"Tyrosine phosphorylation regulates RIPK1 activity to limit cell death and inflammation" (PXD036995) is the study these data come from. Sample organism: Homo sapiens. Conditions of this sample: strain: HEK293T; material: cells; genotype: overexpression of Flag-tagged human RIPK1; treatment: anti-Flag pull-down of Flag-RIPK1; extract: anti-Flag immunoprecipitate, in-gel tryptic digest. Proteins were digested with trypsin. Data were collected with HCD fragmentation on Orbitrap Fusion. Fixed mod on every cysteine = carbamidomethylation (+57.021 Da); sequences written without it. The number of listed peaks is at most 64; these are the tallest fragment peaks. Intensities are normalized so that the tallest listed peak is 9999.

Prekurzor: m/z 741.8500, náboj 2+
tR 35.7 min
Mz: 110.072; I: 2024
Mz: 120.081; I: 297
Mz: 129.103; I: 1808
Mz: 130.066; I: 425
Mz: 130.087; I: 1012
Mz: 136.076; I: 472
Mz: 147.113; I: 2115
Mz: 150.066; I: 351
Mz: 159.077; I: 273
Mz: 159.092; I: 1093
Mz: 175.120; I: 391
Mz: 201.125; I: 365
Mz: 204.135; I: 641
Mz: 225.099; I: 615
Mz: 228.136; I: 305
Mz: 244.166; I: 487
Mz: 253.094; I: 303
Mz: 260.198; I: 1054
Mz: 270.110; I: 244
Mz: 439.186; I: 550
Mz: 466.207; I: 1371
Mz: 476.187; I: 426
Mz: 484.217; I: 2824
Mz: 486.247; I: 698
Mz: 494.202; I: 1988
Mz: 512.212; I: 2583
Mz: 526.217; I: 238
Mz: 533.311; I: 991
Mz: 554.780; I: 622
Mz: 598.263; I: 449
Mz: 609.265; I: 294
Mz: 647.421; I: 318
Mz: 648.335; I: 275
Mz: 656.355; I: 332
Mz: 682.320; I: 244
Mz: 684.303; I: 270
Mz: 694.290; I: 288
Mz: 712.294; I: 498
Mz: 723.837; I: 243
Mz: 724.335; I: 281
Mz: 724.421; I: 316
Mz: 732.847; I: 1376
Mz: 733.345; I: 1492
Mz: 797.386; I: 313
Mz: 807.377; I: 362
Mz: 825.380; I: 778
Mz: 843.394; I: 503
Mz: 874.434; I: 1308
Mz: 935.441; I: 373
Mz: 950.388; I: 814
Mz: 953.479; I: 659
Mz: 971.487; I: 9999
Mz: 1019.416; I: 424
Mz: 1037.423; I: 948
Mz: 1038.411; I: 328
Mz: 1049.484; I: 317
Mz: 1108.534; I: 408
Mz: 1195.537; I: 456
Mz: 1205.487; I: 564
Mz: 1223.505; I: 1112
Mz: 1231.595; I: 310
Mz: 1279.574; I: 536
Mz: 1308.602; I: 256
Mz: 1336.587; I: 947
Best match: GTESHPPEDSWLK
P(correct): 0.99
Mods: none
Chemical formula: C65H95N17O23
Precursor error: +4.6 ppm
Backbone bonds with an ion: 9 of 12
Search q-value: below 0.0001
Protein's organism: Homo sapiens
Observed mass: 1481.685 Da
Residues the ladder does not order: G1-T2, E3-S4, P7-E8
Identified fragments:
110.072  imm(H)
129.103  y1-H2O
130.087  y1-NH3
147.113  y1
159.077  b2
159.092  imm(W)
225.099  int SH
260.198  y2
270.110  b3-H2O
439.186  int PPED
484.217  a5
486.247  y8++
494.202  b5-H2O
512.212  b5
526.217  int PPEDS
533.311  y4
554.780  y9++
609.265  b6
648.335  y5
712.294  int PPEDSW
732.847  parent-H2O++
733.345  parent-H2O++ M+1
874.434  y7
950.388  b9
953.479  y8-H2O
971.487  y8
1019.416  b10-H2O
1037.423  b10
1205.487  b11-H2O
1223.505  b11
1336.587  b12